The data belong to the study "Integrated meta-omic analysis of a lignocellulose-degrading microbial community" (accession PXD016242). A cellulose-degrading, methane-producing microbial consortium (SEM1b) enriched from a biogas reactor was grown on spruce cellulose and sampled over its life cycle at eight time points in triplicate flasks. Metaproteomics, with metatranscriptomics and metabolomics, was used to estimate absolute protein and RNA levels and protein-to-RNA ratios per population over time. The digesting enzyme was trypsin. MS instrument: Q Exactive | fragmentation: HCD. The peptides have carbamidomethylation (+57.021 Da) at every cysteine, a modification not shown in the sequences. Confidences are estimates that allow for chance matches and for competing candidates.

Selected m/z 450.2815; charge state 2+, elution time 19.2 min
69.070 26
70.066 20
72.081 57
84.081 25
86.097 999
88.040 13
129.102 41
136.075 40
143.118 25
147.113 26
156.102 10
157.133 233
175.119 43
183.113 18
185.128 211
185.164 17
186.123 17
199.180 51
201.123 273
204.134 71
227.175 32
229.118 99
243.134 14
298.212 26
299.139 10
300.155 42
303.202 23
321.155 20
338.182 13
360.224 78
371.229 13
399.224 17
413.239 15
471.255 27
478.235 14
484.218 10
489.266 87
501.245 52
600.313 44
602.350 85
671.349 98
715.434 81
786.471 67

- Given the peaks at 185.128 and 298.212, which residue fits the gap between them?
  The gap amounts to 113.084; the matching residue is leucine or isoleucine (L/I) at residue mass 113.084.

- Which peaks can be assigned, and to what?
  y1 +K at 147.113, y2 +G at 204.134, y3 +V at 303.202, y4 +G at 360.224, y5 +E at 489.266, y6 +I at 602.350, y7 +I at 715.434, y8 +A at 786.471, b2 +IA at 185.128, b3 +I at 298.212, y1-H2O at 129.102, y2-H2O at 186.123, y5-H2O at 471.255, a2 at 157.133, II-CO internal at 199.180, II internal at 227.175, IE internal at 243.134, IEG internal at 300.155, IEGV internal at 399.224, IIEG internal at 413.239, Imm-V at 72.081, Imm-K-NH3 at 84.081, Imm-L/I at 86.097

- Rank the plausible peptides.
  * IAIIEGVGK, very strong

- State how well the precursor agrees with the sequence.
  The error is -0.4 ppm relative to the theoretical m/z of 450.2817.

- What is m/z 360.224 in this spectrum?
  Peak m/z 360.224 -> y4: the last 4 residues (GVGK), charge 1+.

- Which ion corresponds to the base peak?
  That peak, m/z 86.097, is Imm-L/I: the immonium ion of leucine or isoleucine.

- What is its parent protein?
  UDP-N-acetylglucosamine 1-carboxyvinyltransferase (murA, A3DHV1, Acetivibrio thermocellus), residues 352 to 360.